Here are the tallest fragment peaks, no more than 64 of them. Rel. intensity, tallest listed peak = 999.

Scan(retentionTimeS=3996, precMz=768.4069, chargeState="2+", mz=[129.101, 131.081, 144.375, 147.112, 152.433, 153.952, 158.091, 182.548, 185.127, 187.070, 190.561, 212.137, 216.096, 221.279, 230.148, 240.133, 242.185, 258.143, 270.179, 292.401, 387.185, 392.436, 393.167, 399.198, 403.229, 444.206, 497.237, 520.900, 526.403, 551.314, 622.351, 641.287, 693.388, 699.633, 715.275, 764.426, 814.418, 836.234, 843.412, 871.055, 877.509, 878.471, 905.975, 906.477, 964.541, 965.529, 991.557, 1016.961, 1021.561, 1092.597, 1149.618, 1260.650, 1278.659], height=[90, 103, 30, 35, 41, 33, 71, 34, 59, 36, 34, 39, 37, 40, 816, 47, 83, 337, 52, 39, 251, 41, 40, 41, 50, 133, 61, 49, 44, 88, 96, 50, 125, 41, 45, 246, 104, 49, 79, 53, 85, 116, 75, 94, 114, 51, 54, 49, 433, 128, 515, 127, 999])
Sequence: [Carbamidomethyl]-TVEGAGSIAAATGFVK
Assignment confidence: possible
Alternatives: none
Measured neutral mass: 1534.799 Da
Peak labels: 1278.659 (y14), 230.148 (a2), 1149.618 (y13), 1021.561 (y11), 258.143 (b2), 387.185 (b3), 764.426 (y8), 444.206 (b4), 1092.597 (y12), 1260.650 (y14-H2O), 693.388 (y7), 964.541 (y10), 131.081 (a1), 622.351 (y6), 129.101 (y1-H2O), 551.314 (y5), 877.509 (y9), 843.412 (b9), 497.237 (b5-H2O), 185.127 (int IA), 641.287 (b7-H2O), 240.133 (b2-H2O), 216.096 (int AGS), 187.070 (int EG), 147.112 (y1)

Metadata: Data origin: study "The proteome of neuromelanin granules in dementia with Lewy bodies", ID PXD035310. The origin of the sample is Homo sapiens. The sample was digested using trypsin. Precursors were fragmented using HCD; instrument: Orbitrap Fusion Lumos.